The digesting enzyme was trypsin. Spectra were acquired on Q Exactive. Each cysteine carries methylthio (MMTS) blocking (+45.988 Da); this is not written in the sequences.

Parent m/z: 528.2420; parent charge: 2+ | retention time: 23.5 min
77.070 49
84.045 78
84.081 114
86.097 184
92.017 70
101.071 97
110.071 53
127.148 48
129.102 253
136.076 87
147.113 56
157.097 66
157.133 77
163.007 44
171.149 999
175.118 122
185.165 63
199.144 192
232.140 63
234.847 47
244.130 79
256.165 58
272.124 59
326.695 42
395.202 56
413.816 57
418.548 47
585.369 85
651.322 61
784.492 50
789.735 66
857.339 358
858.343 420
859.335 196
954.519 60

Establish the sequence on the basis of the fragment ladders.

Precursor at m/z 528.2420 and 2+, hence neutral mass 1054.469 Da.

y ions read from the C-terminal end; the starting point is water plus a proton (19.018):
y1 175.118: +156.100 = R
y2 232.140: +57.022 = G
y3 395.202: +163.062 = Y
y5 651.322: +256.120 = tentatively Q + Q
y7 857.339: +206.017 = tentatively C(+45.99) + G, order unknown
Remaining mass between the last y ion and MH+: 198.14 = tentatively V + V

b series, N-terminal end first, starting from the mass of a proton (1.007):
b2 199.144: +198.137 = tentatively V + V
b3 256.165: +57.021 = G

Across the two ladders, b 256.165 to the complement of y 651.322: 149.00 = C(+45.99)

Combined: (198.137 Da)GC(256.120 Da)YGR. These steps give only the mass of each gap.

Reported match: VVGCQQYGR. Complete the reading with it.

VV accounts for the 198.137 gap (calc. 198.137).
QQ accounts for the 256.120 gap (calc. 256.117).
Its calculated mass is 1054.469 Da, and the precursor gives 1054.469.

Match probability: 0.99
What each peak is: a2 171.149, y7 857.339, internal-VG-CO 129.102, b2 199.144, y1 175.118, imm. Q 101.071, imm. Y 136.076, imm. Q-NH3 84.045, internal-VG 157.097, y2 232.140, y5 651.322, b3 256.165, y3 395.202